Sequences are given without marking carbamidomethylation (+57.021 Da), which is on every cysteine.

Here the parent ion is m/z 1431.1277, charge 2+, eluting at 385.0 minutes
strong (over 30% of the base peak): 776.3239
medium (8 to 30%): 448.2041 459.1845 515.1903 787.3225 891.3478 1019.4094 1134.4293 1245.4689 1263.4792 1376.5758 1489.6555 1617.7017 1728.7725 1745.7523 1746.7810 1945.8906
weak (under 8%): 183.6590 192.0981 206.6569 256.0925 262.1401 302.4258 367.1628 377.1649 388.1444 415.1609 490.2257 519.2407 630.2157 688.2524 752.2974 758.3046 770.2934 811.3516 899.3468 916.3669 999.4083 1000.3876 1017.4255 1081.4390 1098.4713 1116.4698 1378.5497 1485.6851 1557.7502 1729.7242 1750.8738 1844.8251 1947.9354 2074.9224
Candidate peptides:
* DSANANDVETVQQLLEDGADPCAADDK: 99%
Modifications: only the fixed ones; Formula: C114H181N33O51S; Monoisotopic mass: 2860.2305 Da; Intensity explained: 85%; Bonds covered: 19 of 26; Protein's organism: Homo sapiens; Observed mass: 2860.241 Da
Peak labels: b3-H2O 256.0925; y2 262.1401; y3 377.1649; b4 388.1444; y4 448.2041; b5 459.1845; internal-PCAAD 515.1903; y5 519.2407; internal-PCAADD 630.2157; b7 688.2524; y7-H2O 758.3046; b8-NH3 770.2934; y7 776.3239; b8 787.3225; y8 891.3478; b9-NH3 899.3468; b9 916.3669; b10-H2O 999.4083; b10-NH3 1000.3876; b10 1017.4255; y10 1019.4094; b11-H2O 1098.4713; b11 1116.4698; y11 1134.4293; y12-H2O 1245.4689; y12 1263.4792; y13 1376.5758; b14 1485.6851; y14 1489.6555; y15 1617.7017; y16 1745.7523; y17 1844.8251; y18 1945.8906; y19 2074.9224

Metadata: This one is from Homo sapiens. Experimental condition: material: cell lysate tryptic digest; method: 1D RP UHPLC-MS/MS, 600 min gradient. Cleavage enzyme: trypsin. Fragmentation type: HCD.